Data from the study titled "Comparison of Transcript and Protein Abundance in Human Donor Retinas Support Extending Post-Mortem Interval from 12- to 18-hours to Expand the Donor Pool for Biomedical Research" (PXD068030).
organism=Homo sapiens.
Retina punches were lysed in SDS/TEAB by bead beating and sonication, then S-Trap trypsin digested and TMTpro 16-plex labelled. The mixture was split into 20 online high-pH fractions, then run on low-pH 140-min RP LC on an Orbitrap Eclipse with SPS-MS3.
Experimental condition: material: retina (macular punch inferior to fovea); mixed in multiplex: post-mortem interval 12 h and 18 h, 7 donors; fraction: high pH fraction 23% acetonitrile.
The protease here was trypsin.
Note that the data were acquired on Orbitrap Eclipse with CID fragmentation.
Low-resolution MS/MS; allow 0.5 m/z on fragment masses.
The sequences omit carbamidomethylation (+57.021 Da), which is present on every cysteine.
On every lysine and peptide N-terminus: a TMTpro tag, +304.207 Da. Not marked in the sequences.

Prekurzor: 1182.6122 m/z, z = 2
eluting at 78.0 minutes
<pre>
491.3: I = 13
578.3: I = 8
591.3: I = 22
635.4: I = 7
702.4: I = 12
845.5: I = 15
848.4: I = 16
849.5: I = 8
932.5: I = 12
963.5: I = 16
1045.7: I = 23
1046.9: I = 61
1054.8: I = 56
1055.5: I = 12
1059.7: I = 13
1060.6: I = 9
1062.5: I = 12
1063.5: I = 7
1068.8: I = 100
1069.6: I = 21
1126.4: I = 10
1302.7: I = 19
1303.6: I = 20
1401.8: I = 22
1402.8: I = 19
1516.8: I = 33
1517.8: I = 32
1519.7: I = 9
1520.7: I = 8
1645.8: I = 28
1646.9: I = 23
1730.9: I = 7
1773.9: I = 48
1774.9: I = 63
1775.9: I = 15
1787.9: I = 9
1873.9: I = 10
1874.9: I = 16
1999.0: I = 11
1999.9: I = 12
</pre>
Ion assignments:
b1: 491.3
b2: 578.3
y5: 591.3
b3: 635.4
y6-NH3: 702.4
b5: 845.5
y7: 848.4
y7 isotope: 849.5
b6: 932.5
y8: 963.5
b7: 1045.7
y9: 1062.5
y9 isotope: 1063.5
b16++: 1068.8
b9: 1302.7
b10: 1401.8
b10 isotope: 1402.8
b11: 1516.8
b11 isotope: 1517.8
y13: 1519.7
y13 isotope: 1520.7
b12: 1645.8
b12 isotope: 1646.9
b13: 1773.9
b13 isotope: 1774.9
y17: 1873.9
b15: 1999.0
b15 isotope: 1999.9
Match: WSGPLSLQEVDEQPQHPL
Confidence: firm
Mods: only the fixed ones | Theoretical neutral mass: 2363.2082 Da | Intensity explained: 71% | Cleavages seen: 13 of 17 | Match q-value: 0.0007 | Protein: Phosphatidylethanolamine-binding protein 1 (PEBP1, P30086) | Residues: 8-25 | Species: Homo sapiens | Measured neutral mass: 2363.210 Da